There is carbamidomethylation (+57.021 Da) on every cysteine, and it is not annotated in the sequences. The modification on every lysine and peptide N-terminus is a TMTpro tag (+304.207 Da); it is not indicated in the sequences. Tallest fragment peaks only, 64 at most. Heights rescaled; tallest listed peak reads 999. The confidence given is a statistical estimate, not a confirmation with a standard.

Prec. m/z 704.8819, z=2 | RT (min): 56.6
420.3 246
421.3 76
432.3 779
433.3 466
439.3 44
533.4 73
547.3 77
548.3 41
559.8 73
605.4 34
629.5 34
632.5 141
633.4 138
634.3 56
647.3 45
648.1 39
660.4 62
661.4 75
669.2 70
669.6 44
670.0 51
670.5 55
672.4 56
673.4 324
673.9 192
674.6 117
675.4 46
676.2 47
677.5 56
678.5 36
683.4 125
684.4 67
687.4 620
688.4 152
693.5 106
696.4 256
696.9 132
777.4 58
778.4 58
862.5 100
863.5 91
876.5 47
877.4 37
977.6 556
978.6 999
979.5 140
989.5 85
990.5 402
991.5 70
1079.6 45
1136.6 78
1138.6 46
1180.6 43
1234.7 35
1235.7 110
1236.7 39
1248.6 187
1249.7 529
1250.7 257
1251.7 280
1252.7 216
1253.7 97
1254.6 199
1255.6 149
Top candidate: DLVTEDTGVR [very strong, 99%]
Calculated monoisotopic mass: 1407.7530 Da | Error: -2.7 ppm | Intensity explained: 23% | Protein match: Nucleolar GTP-binding protein 2 (GNL2, Q13823) | Neutral mass: 1407.749 Da
Peak identities: 420.3 (b1), 421.3 (b1 isotope), 432.3 (y4), 533.4 (b2), 547.3 (y5), 632.5 (b3), 777.4 (y7), 862.5 (b5), 876.5 (y8), 977.6 (b6), 989.5 (y9), 1234.7 (b9)

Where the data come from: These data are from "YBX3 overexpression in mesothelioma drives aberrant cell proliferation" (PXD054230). The material is from Homo sapiens. The sample: material: cultured cells; extract: OOPS interface (RNA-bound proteins); mixed conditions: mesothelioma patient-derived cell lines 7T, 8T, 13T and healthy primary control cells. Digested with trypsin. MS/MS on Orbitrap Fusion Lumos, fragmentation by CID. Fragments were measured at unit resolution, so match them within 0.5 m/z.